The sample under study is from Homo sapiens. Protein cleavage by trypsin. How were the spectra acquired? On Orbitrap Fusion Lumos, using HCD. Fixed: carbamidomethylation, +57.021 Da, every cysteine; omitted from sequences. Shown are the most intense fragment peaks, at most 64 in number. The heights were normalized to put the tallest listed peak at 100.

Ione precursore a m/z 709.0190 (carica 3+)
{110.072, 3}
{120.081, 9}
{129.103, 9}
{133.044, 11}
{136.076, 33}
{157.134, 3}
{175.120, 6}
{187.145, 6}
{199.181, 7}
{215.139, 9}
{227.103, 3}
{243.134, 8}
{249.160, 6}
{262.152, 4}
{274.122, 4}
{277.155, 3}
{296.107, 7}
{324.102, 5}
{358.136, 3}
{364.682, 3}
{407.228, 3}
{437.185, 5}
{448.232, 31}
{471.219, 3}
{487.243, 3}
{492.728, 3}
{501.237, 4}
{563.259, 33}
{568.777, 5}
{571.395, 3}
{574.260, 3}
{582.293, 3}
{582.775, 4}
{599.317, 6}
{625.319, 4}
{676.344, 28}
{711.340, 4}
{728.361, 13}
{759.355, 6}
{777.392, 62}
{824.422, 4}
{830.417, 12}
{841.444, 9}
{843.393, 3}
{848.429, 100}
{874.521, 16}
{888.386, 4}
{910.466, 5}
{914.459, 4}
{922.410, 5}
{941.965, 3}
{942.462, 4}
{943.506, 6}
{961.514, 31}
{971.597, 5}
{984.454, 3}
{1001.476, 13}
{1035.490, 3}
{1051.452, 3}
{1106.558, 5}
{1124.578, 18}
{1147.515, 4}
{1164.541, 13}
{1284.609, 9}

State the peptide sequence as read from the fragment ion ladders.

The precursor at m/z 709.0190 with charge 3+ has a neutral mass of 2124.035 Da.

In the y series, reading runs from the C-terminus and begins at water plus a proton (19.018):
y1 175.120: +156.102 = R
y2 262.152: +87.032 = S
y3 448.232: +186.080 = W
y4 563.259: +115.027 = D
y5 676.344: +113.085 = L/I
y6 777.392: +101.048 = T
y7 848.429: +71.037 = A
y8 961.514: +113.085 = L/I
y9 1124.578: +163.064 = Y
y10 1284.609: +160.031 = C(+57.02)
Final y -> MH+: 840.43 = a gap of unknown composition

b series | from N-terminus | start H+ (1.007):
b2 243.134: +242.127 = a gap (could be E + L/I, or K + N, in either order)
b ion 599.317: +356.183 = a gap of unknown composition
b ion 728.361: +129.044 = E
b ion 841.444: +113.083 = L/I
b ion 1001.476: +160.032 = C(+57.02)
b ion 1164.541: +163.065 = Y

Partial sequence: <242.127><356.183>ELCYLATLDWSR. Mass does not tell L from I, so L stands for either.

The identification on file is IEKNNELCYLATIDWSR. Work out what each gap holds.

- IE: calculated 242.127, observed 242.127
- KNN: calculated 356.181, observed 356.183
Calculated mass 2124.031 Da; observed 2124.035 Da.

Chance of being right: 99%
Marked peaks: 133.044 = immonium C(cam) | 136.076 = immonium Y | 175.120 = y1 | 215.139 = a2 | 243.134 = b2 | 249.160 = int(YL-CO) | 262.152 = y2 | 274.122 = int(LC) | 277.155 = int(YL) | 296.107 = int(CY-CO) | 324.102 = int(CY) | 358.136 = int(NNE) | 364.682 = b6(2+) | 437.185 = int(LCY) | 448.232 = y3 | 471.219 = int(NNEL) | 492.728 = b8-NH3(2+) | 501.237 = b8(2+) | 563.259 = y4 | 574.260 = b9-NH3(2+) | 582.293 = b5-NH3 | 582.775 = b9(2+) | 599.317 = b5 | 676.344 = y5 | 711.340 = b6-NH3 | 728.361 = b6 | 777.392 = y6 | 824.422 = b7-NH3 | 830.417 = y7-H2O | 841.444 = b7 | 848.429 = y7 | 941.965 = y15(2+) | 942.462 = y15(2+) 13C | 943.506 = y8-H2O | 961.514 = y8 | 984.454 = b8-NH3 | 1001.476 = b8 | 1106.558 = y9-H2O | 1124.578 = y9 | 1147.515 = b9-NH3 | 1164.541 = b9 | 1284.609 = y10